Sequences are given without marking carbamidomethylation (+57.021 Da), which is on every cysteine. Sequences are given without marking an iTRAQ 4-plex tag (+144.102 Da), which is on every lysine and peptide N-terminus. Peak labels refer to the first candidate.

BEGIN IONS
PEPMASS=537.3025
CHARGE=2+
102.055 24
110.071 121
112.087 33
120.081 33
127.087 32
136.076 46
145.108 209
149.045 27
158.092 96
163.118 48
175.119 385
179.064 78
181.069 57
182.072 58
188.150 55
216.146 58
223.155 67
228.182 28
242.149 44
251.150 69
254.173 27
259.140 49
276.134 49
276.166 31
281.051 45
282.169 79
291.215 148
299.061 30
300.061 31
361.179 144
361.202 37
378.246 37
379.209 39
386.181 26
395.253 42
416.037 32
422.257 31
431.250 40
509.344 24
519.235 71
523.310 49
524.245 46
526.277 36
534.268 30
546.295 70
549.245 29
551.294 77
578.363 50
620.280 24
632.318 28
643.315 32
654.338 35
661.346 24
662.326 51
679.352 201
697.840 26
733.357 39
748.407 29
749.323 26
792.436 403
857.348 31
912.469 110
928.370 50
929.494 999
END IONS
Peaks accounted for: y(6) = 792.436; y(1) = 175.119; whole tag = 145.108; y(5) = 679.352; H immonium = 110.071; y(1)-NH3 = 158.092; b(1) = 282.169; y(4) = 551.294; y(5)-NH3 = 662.326; y(2)-NH3 = 259.140; b(3) = 523.310; b(2) = 395.253; R-NH3 immonium = 112.087; F immonium = 120.081; y(2) = 276.166; y(4)-NH3 = 534.268; a(1) = 254.173; y(5)-H2O = 661.346
Best candidate: HIQFQTR (firm)
PTMs: only the fixed ones; Molecular formula: C45[13C]3H76N15[15N]O12; Calculated monoisotopic mass: 1072.5900 Da; Error: +0.5 ppm; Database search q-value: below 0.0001; From protein: Flavin-containing monooxygenase (Gm4846, B2RWH8); Species: Mus musculus; Measured neutral mass: 1072.590 Da

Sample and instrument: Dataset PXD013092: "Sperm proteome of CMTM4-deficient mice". Organism: Mus musculus. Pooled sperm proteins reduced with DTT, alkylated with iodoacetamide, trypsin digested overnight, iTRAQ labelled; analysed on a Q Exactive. Sample details: material: sperm; itraq mix: Cmtm4 knockout and wild type. Protein cleavage by trypsin. What were the spectra measured on? Q Exactive.